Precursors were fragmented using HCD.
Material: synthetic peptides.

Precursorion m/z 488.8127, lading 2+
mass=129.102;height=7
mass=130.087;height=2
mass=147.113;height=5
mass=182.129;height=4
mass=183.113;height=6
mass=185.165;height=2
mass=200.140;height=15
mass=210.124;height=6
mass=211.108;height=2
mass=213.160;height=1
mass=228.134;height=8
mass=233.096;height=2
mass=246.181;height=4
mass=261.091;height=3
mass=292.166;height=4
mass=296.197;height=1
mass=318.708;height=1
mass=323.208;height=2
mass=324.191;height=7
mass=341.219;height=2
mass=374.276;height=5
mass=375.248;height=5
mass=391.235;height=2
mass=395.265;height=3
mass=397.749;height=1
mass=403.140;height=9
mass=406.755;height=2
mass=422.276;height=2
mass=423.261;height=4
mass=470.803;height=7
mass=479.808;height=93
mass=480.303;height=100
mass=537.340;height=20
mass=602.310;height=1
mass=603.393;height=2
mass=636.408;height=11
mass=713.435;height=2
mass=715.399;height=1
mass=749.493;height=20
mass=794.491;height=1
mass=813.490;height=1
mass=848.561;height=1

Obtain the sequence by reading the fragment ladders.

Precursor m/z 488.8127 at 2+ works out to 975.611 Da neutral mass.

Beginning at water plus a proton (19.018), read the y ions from the C-terminus:
y1 147.113: +128.095 = K
y2 246.181: +99.068 = V
y3 374.276: +128.095 = K
y4 537.340: +163.064 = Y
y5 636.408: +99.068 = V
y6 749.493: +113.085 = L/I
y7 848.561: +99.068 = V
Last y ion to MH+: 128.06 = Q

The b ladder begins at 1.007 (a proton) and is read from the N-terminus:
b2 228.134: +227.127 = a gap that could be A + R, or L/I + N, or Q + V
b3 341.219: +113.085 = L/I

So the match is QVLVYKVK, and its mass works out to 975.612 Da. The mass differences alone cannot distinguish L from I.

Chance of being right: 99%
Explained peaks:
129.102  y_1-H2O
130.087  y_1-NH3
147.113  y_1
185.165  internal-VL-CO
200.140  a_2
210.124  b_2-H2O
211.108  b_2-NH3
213.160  internal-VL
228.134  b_2
246.181  y_2
292.166  internal-YK
318.708  y_5++
323.208  b_3-H2O
324.191  b_3-NH3
341.219  b_3
374.276  y_3
375.248  y_6++
391.235  internal-VYK
406.755  b_7-H2O++
422.276  b_4-H2O
423.261  b_4-NH3
479.808  precursor-H2O++
480.303  precursor-NH3++
537.340  y_4
636.408  y_5
713.435  b_6-H2O
749.493  y_6
813.490  b_7-NH3
848.561  y_7